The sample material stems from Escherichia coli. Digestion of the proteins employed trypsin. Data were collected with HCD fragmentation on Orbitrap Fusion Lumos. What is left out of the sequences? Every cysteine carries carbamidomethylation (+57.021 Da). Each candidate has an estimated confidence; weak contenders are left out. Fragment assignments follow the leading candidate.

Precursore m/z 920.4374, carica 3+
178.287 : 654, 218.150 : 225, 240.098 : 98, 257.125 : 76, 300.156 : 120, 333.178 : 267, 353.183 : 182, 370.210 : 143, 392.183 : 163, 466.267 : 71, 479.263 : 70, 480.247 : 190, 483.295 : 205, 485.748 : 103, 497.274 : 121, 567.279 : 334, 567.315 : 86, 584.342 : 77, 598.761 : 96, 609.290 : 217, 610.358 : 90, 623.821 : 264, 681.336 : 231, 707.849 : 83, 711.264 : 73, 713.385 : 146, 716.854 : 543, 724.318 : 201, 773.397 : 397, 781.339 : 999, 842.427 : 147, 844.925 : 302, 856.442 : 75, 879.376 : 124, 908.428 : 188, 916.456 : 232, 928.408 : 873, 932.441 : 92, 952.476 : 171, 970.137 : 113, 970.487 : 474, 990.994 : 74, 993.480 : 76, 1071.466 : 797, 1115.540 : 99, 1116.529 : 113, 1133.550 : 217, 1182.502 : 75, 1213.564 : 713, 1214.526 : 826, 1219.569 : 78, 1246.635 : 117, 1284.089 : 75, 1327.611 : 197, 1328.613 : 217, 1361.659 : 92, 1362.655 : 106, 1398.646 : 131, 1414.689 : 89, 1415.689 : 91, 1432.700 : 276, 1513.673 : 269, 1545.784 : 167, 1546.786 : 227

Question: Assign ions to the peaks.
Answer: y2 at 218.150, b2-NH3 at 240.098, b2 at 257.125, LDA internal at 300.156, y3 at 333.178, b3-NH3 at 353.183, b3 at 370.210, YLD internal at 392.183, b4-NH3 at 466.267, y4 at 480.247, b4 at 483.295, b5-NH3 at 567.315, b5 at 584.342, y10-H2O++ at 598.761, y5 at 609.290, b6 at 713.385, y6 at 724.318, y7 at 781.339, b7 at 842.427, y8 at 928.408, b8-H2O at 952.476, b8 at 970.487, y9 at 1071.466, b9-H2O at 1115.540, b9-NH3 at 1116.529, b9 at 1133.550, y10 at 1214.526, b10 at 1246.635, y11 at 1327.611, y11 isotope at 1328.613, b11 at 1361.659, b11 isotope at 1362.655, y12 at 1398.646, b12-H2O at 1414.689, b12-H2O isotope at 1415.689, b12 at 1432.700, y13 at 1513.673, b13 at 1545.784, b13 isotope at 1546.786

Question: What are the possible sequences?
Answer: QQILTEEQYLDALE[+14.0157]E[+14.0157]FGDEFDAK
Probability correct: 0.90
Next best: none

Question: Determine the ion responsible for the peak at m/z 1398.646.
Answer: m/z 1398.646 = y12; the last 12 residues (ALEEFGDEFDAK), charge 1+.

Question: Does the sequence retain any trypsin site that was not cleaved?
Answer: None.

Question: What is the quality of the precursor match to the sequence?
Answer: The calculated m/z is 920.4360, so the error is +1.5 ppm.

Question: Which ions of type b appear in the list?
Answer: b2, b3, b4, b5, b6, b7, b8, b9, b10, b11, b12 and b13.